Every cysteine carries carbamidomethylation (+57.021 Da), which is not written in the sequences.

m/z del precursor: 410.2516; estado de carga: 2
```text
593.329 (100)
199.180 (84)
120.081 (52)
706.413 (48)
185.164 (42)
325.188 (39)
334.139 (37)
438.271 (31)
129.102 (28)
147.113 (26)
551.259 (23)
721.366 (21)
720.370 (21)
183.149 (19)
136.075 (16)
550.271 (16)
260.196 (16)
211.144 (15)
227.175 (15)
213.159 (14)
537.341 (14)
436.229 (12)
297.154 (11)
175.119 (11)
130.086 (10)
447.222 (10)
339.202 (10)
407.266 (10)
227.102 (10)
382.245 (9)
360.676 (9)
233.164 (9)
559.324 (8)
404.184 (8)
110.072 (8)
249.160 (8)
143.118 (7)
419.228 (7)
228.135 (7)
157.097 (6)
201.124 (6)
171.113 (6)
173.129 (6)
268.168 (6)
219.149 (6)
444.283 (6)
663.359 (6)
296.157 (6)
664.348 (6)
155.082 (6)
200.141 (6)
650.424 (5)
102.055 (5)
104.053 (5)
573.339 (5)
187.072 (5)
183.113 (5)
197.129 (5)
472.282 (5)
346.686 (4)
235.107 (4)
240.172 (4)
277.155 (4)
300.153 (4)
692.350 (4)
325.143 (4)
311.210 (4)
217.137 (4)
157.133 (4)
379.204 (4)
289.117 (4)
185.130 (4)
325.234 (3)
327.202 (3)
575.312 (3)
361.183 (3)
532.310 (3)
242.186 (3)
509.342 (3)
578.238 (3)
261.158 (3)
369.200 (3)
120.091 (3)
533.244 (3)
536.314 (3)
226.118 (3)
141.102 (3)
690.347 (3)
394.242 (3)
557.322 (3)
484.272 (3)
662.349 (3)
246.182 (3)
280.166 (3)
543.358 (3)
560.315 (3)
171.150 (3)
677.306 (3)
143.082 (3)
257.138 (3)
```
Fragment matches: 102.055 [imm(E)], 120.081 [imm(F)], 129.102 [y(1)-18], 130.086 [y(1)-17], 147.113 [y(1)], 199.180 [a(2)], 227.175 [b(2)], 242.186 [y(2)-18], 260.196 [y(2)], 300.153 [internal IGE], 334.139 [internal GEF], 407.266 [y(3)], 447.222 [internal IGEF], 532.310 [a(5)], 536.314 [y(4)], 560.315 [b(5)], 575.312 [y(5)-18], 593.329 [y(5)], 706.413 [y(6)]
Matches:
* IIGEFIK (firm, 99%)
PTMs: none
Formula: C40H66N8O10
Precursor neutral mass: 818.489 Da
Stretches of unproven order: none

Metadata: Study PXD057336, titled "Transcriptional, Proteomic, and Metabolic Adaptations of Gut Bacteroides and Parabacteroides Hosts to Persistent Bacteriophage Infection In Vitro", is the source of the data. Digested with trypsin. Acquisition details: instrument Orbitrap Exploris 480, fragmentation HCD.